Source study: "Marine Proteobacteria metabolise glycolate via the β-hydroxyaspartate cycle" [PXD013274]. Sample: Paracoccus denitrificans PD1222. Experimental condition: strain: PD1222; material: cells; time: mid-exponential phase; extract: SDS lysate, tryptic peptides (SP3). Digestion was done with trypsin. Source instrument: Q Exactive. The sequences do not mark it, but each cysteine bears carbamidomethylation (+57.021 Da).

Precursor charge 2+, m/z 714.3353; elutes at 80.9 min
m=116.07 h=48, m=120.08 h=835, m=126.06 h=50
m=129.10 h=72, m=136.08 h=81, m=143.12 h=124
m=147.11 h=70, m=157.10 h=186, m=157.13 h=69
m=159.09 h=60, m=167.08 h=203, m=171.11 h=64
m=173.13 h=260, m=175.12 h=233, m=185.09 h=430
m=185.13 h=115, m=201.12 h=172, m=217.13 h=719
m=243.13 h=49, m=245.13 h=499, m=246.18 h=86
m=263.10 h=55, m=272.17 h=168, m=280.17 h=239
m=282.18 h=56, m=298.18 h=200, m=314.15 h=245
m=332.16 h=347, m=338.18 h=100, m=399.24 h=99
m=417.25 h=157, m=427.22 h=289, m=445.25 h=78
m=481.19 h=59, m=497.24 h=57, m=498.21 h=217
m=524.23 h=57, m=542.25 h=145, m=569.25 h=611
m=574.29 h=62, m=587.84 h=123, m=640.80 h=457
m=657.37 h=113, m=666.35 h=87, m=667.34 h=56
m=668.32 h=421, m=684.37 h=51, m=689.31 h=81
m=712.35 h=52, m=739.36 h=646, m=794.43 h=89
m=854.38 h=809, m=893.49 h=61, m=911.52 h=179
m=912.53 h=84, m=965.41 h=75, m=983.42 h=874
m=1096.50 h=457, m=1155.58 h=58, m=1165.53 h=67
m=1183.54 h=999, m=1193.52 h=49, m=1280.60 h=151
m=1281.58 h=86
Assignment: FPSLEDAVACYR
How sure: near certain
Modified residues: only the fixed ones
Elemental formula: C63H94N16O20S
Calculated mass: 1426.6551 Da
Bond coverage: 11 of 11
Organism: Paracoccus denitrificans
Order taken from the database: none
Annotated peaks:
- 120.08: imm F
- 136.08: imm Y
- 143.12: int(AV-CO)
- 157.10: int(PS-CO)
- 167.08: int(PS-H2O)
- 171.11: int(AV)
- 173.13: int(SL-CO)
- 175.12: y1
- 185.09: int(PS)
- 201.12: int(SL)
- 217.13: a2
- 243.13: int(LE)
- 245.13: b2
- 280.17: int(PSL-H2O)
- 298.18: int(PSL)
- 314.15: b3-H2O
- 332.16: b3
- 338.18: y2
- 417.25: a4
- 445.25: b4
- 481.19: y3-NH3
- 498.21: y3
- 542.25: int(PSLED)
- 569.25: y4
- 574.29: b5
- 640.80: y11^2+
- 668.32: y5
- 689.31: b6
- 739.36: y6
- 854.38: y7
- 965.41: y8-H2O
- 983.42: y8
- 1096.50: y9
- 1165.53: y10-H2O
- 1183.54: y10
- 1280.60: y11